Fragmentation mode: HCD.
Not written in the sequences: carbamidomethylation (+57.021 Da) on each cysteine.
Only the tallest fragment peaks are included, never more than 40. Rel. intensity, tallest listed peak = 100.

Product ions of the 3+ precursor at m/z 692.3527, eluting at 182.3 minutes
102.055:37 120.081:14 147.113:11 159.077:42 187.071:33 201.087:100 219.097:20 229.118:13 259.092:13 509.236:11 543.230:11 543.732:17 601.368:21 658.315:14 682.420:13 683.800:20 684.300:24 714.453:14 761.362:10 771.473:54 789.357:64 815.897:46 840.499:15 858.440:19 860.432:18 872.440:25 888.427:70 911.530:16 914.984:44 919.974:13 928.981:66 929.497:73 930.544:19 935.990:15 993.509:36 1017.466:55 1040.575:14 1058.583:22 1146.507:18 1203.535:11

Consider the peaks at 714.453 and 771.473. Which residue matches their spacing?
Spacing 57.020 -> glycine (G), residue mass 57.021.

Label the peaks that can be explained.
219.097 [y2] | 601.368 [y5] | 714.453 [y6] | 771.473 [y7] | 1058.583 [y10] | 187.071 [b2] | 658.315 [b6] | 789.357 [b7] | 888.427 [b8] | 1017.466 [b9] | 509.236 [b9++] | 1146.507 [b10] | 1203.535 [b11] | 815.897 [b15++] | 872.440 [b16++] | 928.981 [b17++] | 993.509 [b18++] | 201.087 [y2-H2O] | 911.530 [y9-H2O] | 1040.575 [y10-H2O] | 935.990 [y17-H2O++] | 919.974 [b17-H2O++] | 159.077 [a2] | 761.362 [a7] | 860.432 [a8] | 229.118 [int LD] | 259.092 [int EE] | 102.055 [immonium E]

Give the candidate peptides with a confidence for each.
1. DALDRSMVEEGTGLRLLEA [0.99]